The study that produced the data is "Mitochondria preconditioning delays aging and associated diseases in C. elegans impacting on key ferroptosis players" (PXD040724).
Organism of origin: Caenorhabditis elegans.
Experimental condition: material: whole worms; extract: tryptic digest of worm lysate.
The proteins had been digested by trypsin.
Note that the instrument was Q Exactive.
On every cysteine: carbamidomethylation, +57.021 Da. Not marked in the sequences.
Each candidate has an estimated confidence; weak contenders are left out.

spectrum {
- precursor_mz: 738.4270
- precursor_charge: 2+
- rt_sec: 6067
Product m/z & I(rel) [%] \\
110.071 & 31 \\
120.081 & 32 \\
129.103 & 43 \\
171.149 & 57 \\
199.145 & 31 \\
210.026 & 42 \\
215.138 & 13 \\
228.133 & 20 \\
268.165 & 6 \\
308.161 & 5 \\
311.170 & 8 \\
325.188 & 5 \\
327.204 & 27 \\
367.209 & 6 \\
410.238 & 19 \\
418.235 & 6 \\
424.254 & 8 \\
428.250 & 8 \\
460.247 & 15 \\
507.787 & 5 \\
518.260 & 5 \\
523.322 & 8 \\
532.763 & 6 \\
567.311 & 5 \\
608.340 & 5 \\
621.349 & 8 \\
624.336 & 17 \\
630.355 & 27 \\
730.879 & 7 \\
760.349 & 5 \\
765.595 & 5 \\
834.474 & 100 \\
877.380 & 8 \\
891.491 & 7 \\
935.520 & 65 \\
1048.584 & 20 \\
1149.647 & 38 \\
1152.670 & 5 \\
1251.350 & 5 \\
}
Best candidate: VVQTLTPLGGSLYK (firm)
PTMs: none | Calculated mass: 1474.8395 Da | Bond coverage: 7 of 13 | Protein match: Twitchin (unc-22, Q23551) | Observed mass: 1474.839 Da | Order not shown by the fragments: P7-L8, G10-K14
Annotated peaks: y1-H2O = 129.103 | a2 = 171.149 | b2 = 199.145 | internal TL = 215.138 | internal VQ = 228.133 | internal PLG = 268.165 | internal PLGG = 325.188 | b3 = 327.204 | b4-H2O = 410.238 | b4 = 428.250 | b5-H2O = 523.322 | y5 = 567.311 | y6 = 624.336 | y12-H2O^2+ = 630.355 | y8 = 834.474 | y9 = 935.520 | y11 = 1149.647